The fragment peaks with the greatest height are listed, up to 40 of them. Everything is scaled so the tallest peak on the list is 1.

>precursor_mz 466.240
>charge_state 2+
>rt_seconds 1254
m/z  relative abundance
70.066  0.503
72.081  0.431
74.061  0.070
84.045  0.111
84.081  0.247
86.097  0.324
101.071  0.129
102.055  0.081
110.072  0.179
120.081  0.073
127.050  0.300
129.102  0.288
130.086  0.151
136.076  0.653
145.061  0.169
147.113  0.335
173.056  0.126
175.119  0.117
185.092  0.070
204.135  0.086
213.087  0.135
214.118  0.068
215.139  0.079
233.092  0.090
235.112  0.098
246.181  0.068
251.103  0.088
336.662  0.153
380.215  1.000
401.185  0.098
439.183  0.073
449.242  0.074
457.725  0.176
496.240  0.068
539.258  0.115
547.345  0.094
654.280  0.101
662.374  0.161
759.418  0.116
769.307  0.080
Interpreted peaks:
70.066  Imm-P
72.081  Imm-V
74.061  Imm-T
84.081  Imm-K-17
129.102  y1-18
130.086  y1-17
145.061  a2
147.113  y1
173.056  b2
185.092  DP-28 internal
213.087  DP internal
215.139  y4-17^2+
246.181  y2
380.215  y7^2+
457.725  p-17^2+
547.345  y5
662.374  y6
759.418  y7
Candidates:
1. GDPDTTVVK [secure, 99%]
Mods: none
Elemental formula: C39H66N10O16
Calculated mass: 930.4658 Da
Share of listed intensity explained: 57%
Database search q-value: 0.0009
Protein match: DNA topoisomerase 2-beta (Top2b, Q64511)
Residues: 1251-1259
Observed mass: 930.465 Da
Order taken from the database: G1-D2, T5-V7

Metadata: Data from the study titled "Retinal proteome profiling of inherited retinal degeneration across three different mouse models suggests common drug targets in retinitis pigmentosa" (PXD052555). organism=Mus musculus. Sample conditions: material: retina; genotype: wild type; health: healthy; time: postnatal day 38; setting: dark rearing to postnatal day 28, then cyclic light rearing for 9 days; sex: female. The enzyme used for digestion was trypsin. Fragmentation: HCD; instrument: Q Exactive.